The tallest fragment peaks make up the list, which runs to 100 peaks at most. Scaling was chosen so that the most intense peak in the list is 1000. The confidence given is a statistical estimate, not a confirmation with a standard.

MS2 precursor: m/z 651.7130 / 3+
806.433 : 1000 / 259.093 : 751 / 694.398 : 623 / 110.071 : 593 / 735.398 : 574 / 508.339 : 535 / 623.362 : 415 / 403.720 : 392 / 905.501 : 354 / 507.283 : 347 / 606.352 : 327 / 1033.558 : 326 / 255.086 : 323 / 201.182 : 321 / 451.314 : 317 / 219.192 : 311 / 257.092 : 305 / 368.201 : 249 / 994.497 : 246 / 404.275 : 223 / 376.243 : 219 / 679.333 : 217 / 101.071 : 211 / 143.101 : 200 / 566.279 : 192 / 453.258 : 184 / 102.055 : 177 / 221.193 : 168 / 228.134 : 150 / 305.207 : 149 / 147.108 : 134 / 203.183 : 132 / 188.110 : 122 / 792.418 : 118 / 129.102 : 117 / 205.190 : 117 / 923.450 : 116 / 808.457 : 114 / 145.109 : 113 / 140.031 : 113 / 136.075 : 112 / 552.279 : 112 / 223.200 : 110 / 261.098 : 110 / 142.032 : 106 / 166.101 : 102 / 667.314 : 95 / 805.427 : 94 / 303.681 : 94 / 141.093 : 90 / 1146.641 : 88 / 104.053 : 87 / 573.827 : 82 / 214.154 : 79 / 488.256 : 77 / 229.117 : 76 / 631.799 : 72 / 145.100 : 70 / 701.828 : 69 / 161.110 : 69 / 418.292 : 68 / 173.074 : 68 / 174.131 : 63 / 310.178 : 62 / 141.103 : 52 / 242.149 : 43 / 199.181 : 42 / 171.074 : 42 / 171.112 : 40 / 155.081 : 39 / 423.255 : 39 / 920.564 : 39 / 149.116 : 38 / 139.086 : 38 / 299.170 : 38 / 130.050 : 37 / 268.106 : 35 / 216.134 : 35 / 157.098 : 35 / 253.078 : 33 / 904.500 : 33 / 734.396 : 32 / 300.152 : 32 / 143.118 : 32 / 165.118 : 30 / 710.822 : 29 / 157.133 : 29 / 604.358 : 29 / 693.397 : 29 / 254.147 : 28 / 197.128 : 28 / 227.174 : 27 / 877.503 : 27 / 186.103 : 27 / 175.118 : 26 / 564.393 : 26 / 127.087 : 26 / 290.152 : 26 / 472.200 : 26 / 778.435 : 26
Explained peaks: 451.314 (y1 +K[iTRAQ8plex]); 508.339 (y2 +G); 623.362 (y3 +D); 694.398 (y4 +A); 920.564 (y6 +LI); 376.243 (b1 +[iTRAQ8plex]-A); 507.283 (b2 +M); 606.352 (b3 +V); 735.398 (b4 +E); 806.433 (b5 +A); 905.501 (b6 +V); 1033.558 (b7 +Q); 1146.641 (b8 +L); 778.435 (a5); 877.503 (a6); 299.170 (int. AVQ); 300.152 (int. VEA); 101.071 (Q immonium); 102.055 (E immonium); 104.053 (M immonium)
Possible sequences: {"[iTRAQ8plex]-AMVEAVQLIADGK[iTRAQ8plex]": 0.99}
Modifications: an iTRAQ 8-plex tag on the N-terminus and an iTRAQ 8-plex tag on K13
Chemical formula: C72[13C]14H149N21[15N]2O25S
Calculated mass: 1952.1226 Da
Precursor error: -2.8 ppm
Cleavages seen: 12 of 12
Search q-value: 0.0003
Neutral mass: 1952.117 Da

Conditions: Digested with trypsin. Recorded on Q Exactive.